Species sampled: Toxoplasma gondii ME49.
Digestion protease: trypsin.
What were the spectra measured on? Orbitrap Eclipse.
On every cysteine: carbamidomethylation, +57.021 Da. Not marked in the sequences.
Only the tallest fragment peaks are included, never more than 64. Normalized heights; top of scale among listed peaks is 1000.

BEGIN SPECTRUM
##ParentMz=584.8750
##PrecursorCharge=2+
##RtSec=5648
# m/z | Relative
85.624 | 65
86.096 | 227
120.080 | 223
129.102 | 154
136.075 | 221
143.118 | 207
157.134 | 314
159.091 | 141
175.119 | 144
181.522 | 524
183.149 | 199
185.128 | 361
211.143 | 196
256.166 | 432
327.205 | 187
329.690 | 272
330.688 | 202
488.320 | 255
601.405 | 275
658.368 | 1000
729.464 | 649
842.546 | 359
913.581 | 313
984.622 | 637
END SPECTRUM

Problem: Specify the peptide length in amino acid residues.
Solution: Number of residues: 11.

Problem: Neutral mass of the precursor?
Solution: It comes to 1167.735 Da, via (m/z − 1.00728) × 2.

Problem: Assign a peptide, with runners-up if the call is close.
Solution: ALAALQILSLR 99%

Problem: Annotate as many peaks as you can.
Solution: 86.096 imm(L/I); 157.134 a2; 175.119 y1; 185.128 b2; 256.166 b3; 327.205 b4; 488.320 y4; 601.405 y5; 729.464 y6; 842.546 y7; 913.581 y8; 984.622 y9

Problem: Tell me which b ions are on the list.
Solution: b2, b3 and b4.